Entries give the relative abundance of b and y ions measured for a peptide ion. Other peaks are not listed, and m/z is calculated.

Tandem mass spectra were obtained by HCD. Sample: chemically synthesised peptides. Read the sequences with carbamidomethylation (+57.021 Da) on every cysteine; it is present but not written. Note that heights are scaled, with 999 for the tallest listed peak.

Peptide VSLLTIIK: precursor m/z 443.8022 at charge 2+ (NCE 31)
147.1128 [86] "y1", 187.1077 [265] "b2"
260.1969 [179] "y2", 300.1918 [23] "b3"
350.7520 [15] "y6^2", 373.2809 [101] "y3"
474.3286 [278] "y4", 587.4127 [402] "y5"
700.4968 [602] "y6", 787.5287 [999] "y7"

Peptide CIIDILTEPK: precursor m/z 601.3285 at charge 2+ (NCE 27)
147.1128 [32] "y1", 244.1656 [248] "y2"
274.1220 [639] "b2", 373.2082 [47] "y3"
387.2061 [101] "b3", 464.7711 [13] "y8^2"
474.2558 [105] "y4", 502.2330 [130] "b4"
521.3132 [3] "y9^2", 587.3399 [201] "y5"
615.3171 [48] "b5", 700.4240 [134] "y6"
728.4011 [17] "b6", 815.4509 [453] "y7"
829.4488 [8] "b7", 928.5350 [999] "y8"
958.4914 [10] "b8", 1041.6190 [37] "y9"

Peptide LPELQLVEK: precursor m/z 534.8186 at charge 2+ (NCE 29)
147.1128 [64] "y1", 211.1441 [85] "b2"
276.1554 [24] "y2", 340.1867 [38] "b3"
375.2238 [17] "y3", 453.2708 [14] "b4"
478.2766 [999] "y8^2", 488.3079 [26] "y4"
581.3293 [19] "b5", 616.3665 [39] "y5"
694.4134 [15] "b6", 729.4505 [66] "y6"
858.4931 [126] "y7", 955.5459 [100] "y8"

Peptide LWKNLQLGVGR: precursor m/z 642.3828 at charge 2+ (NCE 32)
175.1190 [340] "y1", 232.1404 [52] "y2"
300.1707 [202] "b2", 388.2303 [158] "y4"
492.8011 [652] "y9^2", 501.3144 [187] "y5"
542.3085 [137] "b4", 585.8408 [211] "y10^2"
629.3729 [262] "y6", 742.4570 [304] "y7"
856.4999 [999] "y8", 984.5949 [723] "y9"

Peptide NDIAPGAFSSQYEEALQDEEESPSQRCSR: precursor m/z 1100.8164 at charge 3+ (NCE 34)
175.1190 [81] "y1", 230.0771 [659] "b2"
262.1510 [48] "y2", 343.1612 [619] "b3"
414.1983 [82] "b4", 422.1816 [43] "y3"
445.7167 [31] "y7^2", 489.2327 [48] "y8^2"
553.7540 [49] "y9^2", 682.7966 [145] "y11^2"
804.3394 [33] "y13^2", 873.4101 [74] "b9"
896.4000 [104] "y15^2", 960.9213 [125] "y16^2"
977.4581 [141] "y8", 1025.4425 [127] "y17^2"
1106.9742 [134] "y18^2", 1171.0035 [64] "y19^2"
1214.5195 [187] "y20^2", 1235.5433 [53] "y10"
1258.0355 [291] "y21^2", 1331.5697 [218] "y22^2"
1364.5859 [149] "y11", 1367.0883 [57] "y23^2"
1395.5990 [240] "y24^2", 1444.1254 [999] "y25^2"
1479.6439 [177] "y26^2"

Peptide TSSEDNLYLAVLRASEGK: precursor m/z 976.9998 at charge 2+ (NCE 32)
147.1128 [134] "y1", 189.0870 [58] "b2"
204.1343 [218] "y2", 420.2089 [97] "y4"
491.2460 [76] "y5", 647.3471 [217] "y6"
747.3156 [211] "b7", 760.4312 [360] "y7"
839.4440 [65] "y15^2", 859.4996 [472] "y8"
882.9600 [259] "y16^2", 926.4760 [125] "y17^2"
930.5367 [868] "y9", 1043.6207 [789] "y10"
1206.6841 [999] "y11", 1319.7682 [97] "y12"